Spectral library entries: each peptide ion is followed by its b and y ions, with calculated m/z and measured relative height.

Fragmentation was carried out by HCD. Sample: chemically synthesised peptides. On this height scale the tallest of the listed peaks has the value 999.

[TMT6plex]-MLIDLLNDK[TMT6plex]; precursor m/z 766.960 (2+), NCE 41
361.2107	769	b(1)
376.2757	699	y(1)
474.2948	609	b(2)
491.3027	130	y(2)
587.3788	200	b(3)
605.3456	250	y(3)
702.4058	999	b(4)
718.4297	170	y(4)
815.4898	260	b(5)
831.5137	210	y(5)
928.5739	120	b(6)
946.5406	140	y(6)
1042.6168	40	b(7)
1059.6248	80	y(7)
1157.6438	70	b(8)
1172.7089	60	y(8)

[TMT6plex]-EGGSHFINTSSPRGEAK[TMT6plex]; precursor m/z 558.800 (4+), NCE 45
349.1770	360	b(5)^2+
359.2128	100	b(1)
376.2757	80	y(1)
416.2343	40	b(2)
422.7112	50	b(6)^2+
443.7690	60	y(6)^2+
447.3128	130	y(2)
473.2557	380	b(3)
487.2850	20	y(7)^2+
530.8011	40	y(8)^2+
560.2878	999	b(4)
576.3555	50	y(3)
581.3249	80	y(9)^2+
633.3769	160	y(4)
638.3464	220	y(10)^2+
694.8884	100	y(11)^2+
697.3467	180	b(5)
768.4226	50	y(12)^2+

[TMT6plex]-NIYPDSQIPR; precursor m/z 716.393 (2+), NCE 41
175.1190	170	y(1)
272.1717	420	y(2)
344.2131	889	b(1)
385.2558	70	y(3)
457.2972	609	b(2)
600.3464	999	y(5)
620.3605	629	b(3)
715.3734	40	y(6)
717.4133	20	b(4)
812.4261	240	y(7)
832.4402	250	b(5)
919.4723	100	b(6)
975.4894	130	y(8)
1047.5309	100	b(7)
1088.5735	70	y(9)

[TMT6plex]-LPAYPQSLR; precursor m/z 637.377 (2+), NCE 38
175.1190	390	y(1)
288.2030	50	y(2)
300.6768	10	y(5)^2+
343.2543	999	b(1)
375.2350	40	y(3)
440.3070	30	b(2)
466.2534	10	y(8)^2+
511.3441	170	b(3)
600.3464	160	y(5)
674.4075	260	b(4)
763.4097	50	y(6)
834.4468	40	y(7)
899.5188	20	b(6)
931.4996	629	y(8)
986.5508	20	b(7)

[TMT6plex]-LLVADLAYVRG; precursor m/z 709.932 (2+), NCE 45
232.1404	160	y(2)
331.2088	120	y(3)
343.2543	809	b(1)
456.3383	519	b(2)
494.2722	90	y(4)
555.4067	290	b(3)
565.3093	110	y(5)
626.4438	130	b(4)
678.3933	829	y(6)
741.4708	999	b(5)
854.5549	230	b(6)
864.4574	110	y(8)
925.5920	190	b(7)
963.5258	90	y(9)
1076.6099	110	y(10)

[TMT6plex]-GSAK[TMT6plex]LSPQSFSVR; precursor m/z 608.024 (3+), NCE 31
175.1190	709	y(1)
274.1874	60	y(2)
287.1917	60	b(1)
361.2194	50	y(3)
374.2237	50	b(2)
401.7630	190	b(4)^2+
410.7192	60	y(7)^2+
445.2608	20	b(3)
458.3050	350	b(5)^2+
501.8210	999	b(6)^2+
508.2878	40	y(4)
595.3198	90	y(5)
614.3767	410	b(8)^2+
657.8927	360	b(9)^2+
689.4062	80	y(10)^2+
723.3784	40	y(6)
724.9248	70	y(11)^2+
731.4269	290	b(10)^2+
768.4408	100	y(12)^2+
774.9429	639	b(11)^2+
820.4312	500	y(7)
824.4772	460	b(12)^2+
907.4632	230	y(8)
1020.5472	120	y(9)